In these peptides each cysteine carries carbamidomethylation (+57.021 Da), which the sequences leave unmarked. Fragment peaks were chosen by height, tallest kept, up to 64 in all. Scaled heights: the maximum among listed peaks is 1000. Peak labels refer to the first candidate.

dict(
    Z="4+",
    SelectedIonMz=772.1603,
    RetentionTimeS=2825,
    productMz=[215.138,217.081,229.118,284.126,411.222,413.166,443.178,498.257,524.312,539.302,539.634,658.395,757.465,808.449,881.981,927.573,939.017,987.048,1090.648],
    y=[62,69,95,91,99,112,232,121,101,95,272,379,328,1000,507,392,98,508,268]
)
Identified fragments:
mz,ion
658.395,y_6
757.465,y_7 +V
927.573,y_9 +GI
1090.648,y_10 +Y
808.449,y_15++
539.302,y_15+++
881.981,y_16++ +F
987.048,y_18++ +PL
229.118,b_2 +LD
411.222,b_4-H2O
524.312,b_5-H2O
215.138,int(TI)
217.081,int(SE)
284.126,int(PAD)
413.166,int(PADE)
443.178,int(EPSE)
Ranking:
1. LDVTIEPSEEPLFPADELYGIVGANLKR, 0.90
Modifications: none; Theoretical neutral mass: 3084.6019 Da; Mass error: +3.3 ppm; Bonds covered: 8 of 27; Order taken from the database: L1-D2, V3-E10, P11-L12, P14-L18, G20-I21, G23-R28

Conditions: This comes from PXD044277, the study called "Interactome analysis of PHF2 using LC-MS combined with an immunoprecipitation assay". Source species: Homo sapiens. The digest was prepared with trypsin. Spectra from Q Exactive, fragmentation method HCD.